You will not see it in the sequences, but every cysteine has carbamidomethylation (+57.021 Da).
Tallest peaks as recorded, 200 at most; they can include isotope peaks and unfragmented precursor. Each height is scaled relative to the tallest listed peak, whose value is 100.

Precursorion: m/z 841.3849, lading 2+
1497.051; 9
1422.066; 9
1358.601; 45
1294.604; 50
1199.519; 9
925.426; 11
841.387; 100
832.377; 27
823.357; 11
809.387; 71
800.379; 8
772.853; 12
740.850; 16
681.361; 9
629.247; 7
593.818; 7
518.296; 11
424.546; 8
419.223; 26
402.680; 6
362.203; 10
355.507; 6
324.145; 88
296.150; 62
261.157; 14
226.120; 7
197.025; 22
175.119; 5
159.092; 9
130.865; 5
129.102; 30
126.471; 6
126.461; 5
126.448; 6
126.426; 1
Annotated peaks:
| m/z | ion |
|---|---|
| 129.102 | y1-H2O |
| 159.092 | immonium W |
| 261.157 | y2 |
| 296.150 | a2 |
| 324.145 | b2 |
| 362.203 | y3 |
| 419.223 | y4 |
| 518.296 | y5 |
| 629.247 | b5 |
| 681.361 | y6 |
| 772.853 | y13 2+ |
| 809.387 | precursor-CH4SO 2+ |
| 832.377 | precursor-H2O 2+ |
| 841.387 | precursor 2+ |
| 925.426 | y8 |
| 1358.601 | y12 |
Proposed sequence: HWGTM[Oxidation]KEDYVGTNK (99%)
PTMs: oxidation on M5
Monoisotopic mass: 1680.7566 Da
Matched intensity: 73%
Cleavages seen: 9 of 13
From protein: Pathogen-related protein (SMACR_04517, A0A8S8ZL41)
Precursor neutral mass: 1680.755 Da

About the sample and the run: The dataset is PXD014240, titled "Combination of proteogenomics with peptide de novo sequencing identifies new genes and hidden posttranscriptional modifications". The sample was prepared from Sordaria macrospora. Experimental condition: strain: R19027 (wild type); genotype: wild type; genome: PRJNA391581; material: mycelium; time: 7 days; medium: BMM liquid medium; method: trypsin digestion, pH 8. The peptides come from proteins digested with trypsin.